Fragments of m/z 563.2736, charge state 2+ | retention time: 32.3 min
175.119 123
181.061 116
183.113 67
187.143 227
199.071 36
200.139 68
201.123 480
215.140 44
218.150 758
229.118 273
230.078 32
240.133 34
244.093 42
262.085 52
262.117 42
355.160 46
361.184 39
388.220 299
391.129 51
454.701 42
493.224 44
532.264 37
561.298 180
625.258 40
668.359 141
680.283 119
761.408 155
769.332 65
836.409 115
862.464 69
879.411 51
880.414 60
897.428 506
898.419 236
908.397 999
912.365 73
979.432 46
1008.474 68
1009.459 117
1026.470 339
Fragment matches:
218.150 y2 +AK
355.160 y3 +D(na)
668.359 y6 +TIV
897.428 y8 +ND
1026.470 y9 +E
229.118 b2 +VE
908.397 b8
979.432 b9 +A
200.139 y2-H2O
879.411 y8-H2O
201.123 a2
187.143 internal-TI-CO
215.140 internal-TI
230.078 internal-ND
244.093 internal-EN
Likeliest peptide: VENDTIVDAK plus a sodium ion in place of a proton (+21.982 Da), site not determined
Match probability: 0.90
Runners-up: none in contention
Precursor neutral mass: 1124.533 Da

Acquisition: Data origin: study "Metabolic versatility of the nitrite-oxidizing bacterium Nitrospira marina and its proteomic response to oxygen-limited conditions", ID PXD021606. The sample is from Nitrospira marina Nb-295. Conditions of this sample: strain: Nb-295; material: cells. Peptides were produced with trypsin as the protease. Instrument = Q Exactive.